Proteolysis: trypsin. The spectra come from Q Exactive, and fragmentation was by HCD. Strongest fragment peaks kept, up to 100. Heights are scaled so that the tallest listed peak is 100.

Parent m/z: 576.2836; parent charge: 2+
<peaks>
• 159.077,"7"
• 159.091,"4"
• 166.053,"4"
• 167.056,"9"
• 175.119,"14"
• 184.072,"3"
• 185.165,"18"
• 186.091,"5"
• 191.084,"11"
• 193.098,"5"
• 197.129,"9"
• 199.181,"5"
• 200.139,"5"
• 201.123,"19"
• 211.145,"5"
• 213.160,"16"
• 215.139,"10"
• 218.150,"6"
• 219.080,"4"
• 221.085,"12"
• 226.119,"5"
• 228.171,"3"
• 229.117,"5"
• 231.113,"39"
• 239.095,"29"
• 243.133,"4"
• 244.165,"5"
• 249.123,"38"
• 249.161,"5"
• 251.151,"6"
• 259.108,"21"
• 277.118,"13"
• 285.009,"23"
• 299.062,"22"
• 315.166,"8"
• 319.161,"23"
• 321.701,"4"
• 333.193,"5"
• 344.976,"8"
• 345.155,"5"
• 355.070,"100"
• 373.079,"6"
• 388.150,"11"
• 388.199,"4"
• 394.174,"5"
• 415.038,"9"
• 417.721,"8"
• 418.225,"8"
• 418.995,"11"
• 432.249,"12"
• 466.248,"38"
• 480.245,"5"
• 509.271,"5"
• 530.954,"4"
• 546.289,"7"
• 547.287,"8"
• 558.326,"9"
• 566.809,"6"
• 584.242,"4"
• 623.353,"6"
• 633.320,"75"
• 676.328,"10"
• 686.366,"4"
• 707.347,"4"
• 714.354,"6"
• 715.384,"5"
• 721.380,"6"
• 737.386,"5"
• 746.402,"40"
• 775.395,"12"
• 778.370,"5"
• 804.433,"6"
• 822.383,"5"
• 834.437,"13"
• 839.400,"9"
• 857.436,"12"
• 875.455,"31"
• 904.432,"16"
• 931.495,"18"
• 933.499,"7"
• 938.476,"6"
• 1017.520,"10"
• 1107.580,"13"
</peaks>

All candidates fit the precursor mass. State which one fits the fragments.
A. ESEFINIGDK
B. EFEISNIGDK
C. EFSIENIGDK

(B)

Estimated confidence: 99%
Marked peaks: a2 = 249.12, b2-H2O = 259.11, b2 = 277.12, int. ISN = 315.17, y3 = 319.16, b3-H2O = 388.15, y4 = 432.25, y5 = 546.29, y6 = 633.32, y7 = 746.40, y8-H2O = 857.44, y8 = 875.46